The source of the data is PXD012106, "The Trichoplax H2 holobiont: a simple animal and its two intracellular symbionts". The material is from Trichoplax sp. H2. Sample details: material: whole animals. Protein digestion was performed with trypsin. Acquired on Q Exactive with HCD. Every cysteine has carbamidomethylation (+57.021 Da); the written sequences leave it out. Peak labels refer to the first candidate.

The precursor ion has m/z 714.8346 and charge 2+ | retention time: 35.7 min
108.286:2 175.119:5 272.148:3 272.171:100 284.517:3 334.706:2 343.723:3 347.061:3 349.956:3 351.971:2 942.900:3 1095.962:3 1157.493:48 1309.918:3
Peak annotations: y1 175.119 | y2 272.171 | b9 1157.493
Top candidate: TFHNEEQRDPR (0.60); or another sequence or form (0.40)